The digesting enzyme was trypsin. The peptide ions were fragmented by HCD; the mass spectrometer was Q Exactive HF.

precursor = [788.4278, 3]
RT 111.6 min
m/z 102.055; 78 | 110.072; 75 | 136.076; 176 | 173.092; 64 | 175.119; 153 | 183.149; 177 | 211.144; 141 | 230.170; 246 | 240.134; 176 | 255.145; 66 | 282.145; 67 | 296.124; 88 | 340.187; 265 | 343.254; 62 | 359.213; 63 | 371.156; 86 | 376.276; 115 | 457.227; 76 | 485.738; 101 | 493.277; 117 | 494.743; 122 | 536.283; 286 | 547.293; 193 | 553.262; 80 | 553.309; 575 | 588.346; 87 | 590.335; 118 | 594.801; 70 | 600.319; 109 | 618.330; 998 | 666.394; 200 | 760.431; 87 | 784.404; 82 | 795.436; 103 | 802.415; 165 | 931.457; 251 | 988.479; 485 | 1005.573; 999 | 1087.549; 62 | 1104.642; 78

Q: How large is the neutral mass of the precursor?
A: Subtract 1.00728 from the m/z and multiply the result by 3: 2362.262 Da.

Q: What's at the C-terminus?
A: R (arginine).

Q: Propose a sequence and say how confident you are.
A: (+229.16)-ETSAPSEGVTAVPLEIPPSPR
Confidence: very high, 99%

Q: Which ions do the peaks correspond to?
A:
m/z 175.12: y1
m/z 553.31: y5
m/z 666.39: y6
m/z 795.44: y7
m/z 1005.57: y9
m/z 1104.64: y10
m/z 588.35: y11 2+
m/z 359.21: b1
m/z 547.29: b3
m/z 618.33: b4
m/z 802.42: b6
m/z 931.46: b7
m/z 988.48: b8
m/z 1087.55: b9
m/z 255.15: y2-NH3
m/z 536.28: y5-NH3
m/z 600.32: b4-H2O
m/z 784.40: b6-H2O
m/z 590.34: a4
m/z 173.09: int TA
m/z 183.15: int PL-CO
m/z 211.14: int PL
m/z 282.15: int PPS
m/z 340.19: int PLE
m/z 371.16: int PSEG
m/z 102.06: imm. E
m/z 230.17: whole tag

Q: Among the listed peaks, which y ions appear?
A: y1, y5, y6, y7, y9, y10 and y11.

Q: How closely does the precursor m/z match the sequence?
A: Using the theoretical m/z of 788.4267, one obtains an error of +1.4 ppm.